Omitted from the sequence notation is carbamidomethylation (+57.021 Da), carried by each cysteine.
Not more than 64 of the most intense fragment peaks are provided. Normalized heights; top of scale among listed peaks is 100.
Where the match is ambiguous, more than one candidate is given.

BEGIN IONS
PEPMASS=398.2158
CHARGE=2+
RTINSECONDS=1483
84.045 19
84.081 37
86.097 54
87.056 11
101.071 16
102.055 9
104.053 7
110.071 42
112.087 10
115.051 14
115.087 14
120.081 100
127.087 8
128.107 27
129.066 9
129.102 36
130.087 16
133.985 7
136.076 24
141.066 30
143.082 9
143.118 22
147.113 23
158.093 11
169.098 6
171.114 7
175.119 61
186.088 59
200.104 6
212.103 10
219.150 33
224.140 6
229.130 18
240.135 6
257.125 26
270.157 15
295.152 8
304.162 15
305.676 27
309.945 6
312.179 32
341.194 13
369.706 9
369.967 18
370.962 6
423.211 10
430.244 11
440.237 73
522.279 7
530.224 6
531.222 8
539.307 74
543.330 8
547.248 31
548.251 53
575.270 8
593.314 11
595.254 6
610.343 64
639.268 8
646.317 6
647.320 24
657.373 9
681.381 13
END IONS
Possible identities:
1. GGAAVQHR: high
Modified residues: none
Mass error: +2.9 ppm
Share of listed intensity explained: 52%
Cleavages seen: 7 of 7
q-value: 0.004
From protein: Gelsolin-like domain-containing protein (A0A8R2HNI6)
Residues: 130-137
Cleavage: one end was not made by the enzyme
Order not shown by the fragments: none
Annotation: 539.307: y4 | 440.237: y3 | 610.343: y5 | 175.119: y1 | 186.088: b3 | 110.071: immonium H | 312.179: y2 | 305.676: y5^2+ | 257.125: b4 | 143.118: int(AV-CO) | 84.045: immonium Q-NH3 | 229.130: a4 | 101.071: immonium Q | 270.157: y4^2+ | 115.051: b2 | 115.087: int(AA-CO) | 681.381: y6 | 341.194: y6^2+ | 87.056: a2 | 158.093: a3 | 593.314: y5-NH3 | 423.211: y3-NH3 | 112.087: immonium R-NH3 | 369.706: y7^2+ | 129.066: int(GA) | 143.082: int(AA) | 295.152: y2-NH3 | 522.279: y4-NH3 | 171.114: int(AV) | 200.104: int(GAA)

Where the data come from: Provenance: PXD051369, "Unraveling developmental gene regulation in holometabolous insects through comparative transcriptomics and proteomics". The origin of the sample is Bombyx mori. Protein cleavage by trypsin. Instrument: Orbitrap Exploris 480 (fragmentation by HCD).